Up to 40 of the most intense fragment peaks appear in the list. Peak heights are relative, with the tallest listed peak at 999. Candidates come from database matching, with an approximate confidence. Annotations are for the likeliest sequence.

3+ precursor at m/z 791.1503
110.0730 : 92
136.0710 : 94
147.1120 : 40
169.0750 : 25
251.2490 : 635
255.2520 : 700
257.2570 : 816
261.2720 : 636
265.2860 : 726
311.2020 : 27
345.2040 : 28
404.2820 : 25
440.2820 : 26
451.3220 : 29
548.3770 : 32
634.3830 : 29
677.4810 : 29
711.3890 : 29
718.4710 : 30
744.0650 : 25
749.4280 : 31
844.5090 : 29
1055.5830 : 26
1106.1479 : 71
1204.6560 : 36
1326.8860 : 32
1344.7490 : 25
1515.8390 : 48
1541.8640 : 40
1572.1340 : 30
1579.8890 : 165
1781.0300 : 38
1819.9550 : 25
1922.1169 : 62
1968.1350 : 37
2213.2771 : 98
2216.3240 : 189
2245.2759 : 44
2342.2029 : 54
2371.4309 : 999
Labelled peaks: 451.32 -> y1, 718.47 -> y4, 1968.14 -> y16, 404.28 -> b1, 1344.75 -> b10, 2371.43 -> precursor
Peptide call: [+304.2071]-VLASGDNNRIPVIGPLK[+304.2071]
Confidence: favoured, 65%

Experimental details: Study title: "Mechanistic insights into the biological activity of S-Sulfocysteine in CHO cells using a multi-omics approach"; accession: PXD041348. This one is from Cricetulus griseus. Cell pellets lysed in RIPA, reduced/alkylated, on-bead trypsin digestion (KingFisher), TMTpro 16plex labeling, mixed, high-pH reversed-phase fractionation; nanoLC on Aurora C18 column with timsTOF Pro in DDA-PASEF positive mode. Experimental condition: run type: fraction series; strain: CHO-K1 GS; material: cells; extract: tryptic peptides, high pH reversed-phase fraction; fraction: fraction 4. The sample was digested using trypsin. The data come from timsTOF Pro.